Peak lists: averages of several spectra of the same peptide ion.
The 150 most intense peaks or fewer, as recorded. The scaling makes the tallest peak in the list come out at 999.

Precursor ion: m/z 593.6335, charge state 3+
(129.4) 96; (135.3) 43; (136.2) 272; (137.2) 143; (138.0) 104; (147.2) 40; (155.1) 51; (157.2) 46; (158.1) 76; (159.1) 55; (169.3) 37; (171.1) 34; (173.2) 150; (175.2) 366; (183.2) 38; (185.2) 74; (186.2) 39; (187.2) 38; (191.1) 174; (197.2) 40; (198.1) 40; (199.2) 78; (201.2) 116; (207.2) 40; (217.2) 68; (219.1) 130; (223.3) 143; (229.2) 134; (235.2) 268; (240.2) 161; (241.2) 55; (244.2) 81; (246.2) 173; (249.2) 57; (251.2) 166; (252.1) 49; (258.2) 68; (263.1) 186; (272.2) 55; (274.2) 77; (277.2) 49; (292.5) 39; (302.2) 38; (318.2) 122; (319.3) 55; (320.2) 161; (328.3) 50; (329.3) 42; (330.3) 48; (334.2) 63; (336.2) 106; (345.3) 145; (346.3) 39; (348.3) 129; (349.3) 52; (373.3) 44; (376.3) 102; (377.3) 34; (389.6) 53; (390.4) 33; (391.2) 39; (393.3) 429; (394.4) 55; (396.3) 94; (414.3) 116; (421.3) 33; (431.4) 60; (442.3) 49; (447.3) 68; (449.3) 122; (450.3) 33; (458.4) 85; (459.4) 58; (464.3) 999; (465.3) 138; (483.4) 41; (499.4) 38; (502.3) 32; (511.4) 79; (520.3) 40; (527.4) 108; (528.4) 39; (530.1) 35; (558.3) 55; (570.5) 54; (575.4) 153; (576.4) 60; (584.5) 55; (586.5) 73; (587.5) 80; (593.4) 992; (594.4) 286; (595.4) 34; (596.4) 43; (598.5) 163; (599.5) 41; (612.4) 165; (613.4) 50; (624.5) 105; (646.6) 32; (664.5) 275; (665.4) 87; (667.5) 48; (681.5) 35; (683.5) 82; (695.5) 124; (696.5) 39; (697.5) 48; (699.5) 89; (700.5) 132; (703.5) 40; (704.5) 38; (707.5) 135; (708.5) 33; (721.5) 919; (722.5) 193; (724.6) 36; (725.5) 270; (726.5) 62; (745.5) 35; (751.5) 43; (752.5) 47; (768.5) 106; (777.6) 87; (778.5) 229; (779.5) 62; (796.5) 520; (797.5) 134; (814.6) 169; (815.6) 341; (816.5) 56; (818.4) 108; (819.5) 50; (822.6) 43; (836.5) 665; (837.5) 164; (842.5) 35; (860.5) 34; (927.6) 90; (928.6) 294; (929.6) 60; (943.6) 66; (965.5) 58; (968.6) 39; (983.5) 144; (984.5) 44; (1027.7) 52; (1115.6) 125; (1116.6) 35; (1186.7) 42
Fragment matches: y(1) at 175.2, y(2) at 246.2, y(3) at 393.3, y(4) at 464.3, y(6) at 664.5, y(7) at 721.5, y(8) at 836.5, y(9) at 983.5, b(2) at 199.2, b(3) at 336.2, b(4) at 449.3, b(5) at 612.4, b(6) at 725.5, b(7) at 796.5, b(8) at 943.6, b(10) at 1115.6, b(11) at 1186.7, y(2)-17 at 229.2, y(3)-17 at 376.3, y(4)-17 at 447.3, y(7)-18 at 703.5, y(8)-18 at 818.4, b(3)-18 at 318.2, b(4)-18 at 431.4, b(6)-18 at 707.5, b(7)-18 at 778.5, a(7) at 768.5, y(11)-18^2 or y(5)-18 at 575.4, Imm-Y at 136.2, y(3)-17+i at 377.3, y(3)+i at 394.4, b(4)+i at 450.3, y(4)+i at 465.3, b(5)+i at 613.4, y(6)+i at 665.4, b(6)-18+i at 708.5, b(6)+i at 726.5, b(7)-18+i at 779.5, b(7)+i at 797.5, y(8)+i at 837.5, y(9)+i at 984.5, b(10)+i at 1116.6
Hits:
* TPHIYLAFDGAEAFAR [99%]
Mods: none | Chemical formula: C83H119N21O23 | Calculated monoisotopic mass: 1777.8788 Da | Share of listed intensity explained: 46% | Residues whose order the peaks leave open: T1-P2

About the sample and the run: Taxonomy: Zea mays. Fragmentation: HCD. The fragment scans are low resolution (about ±0.5 m/z).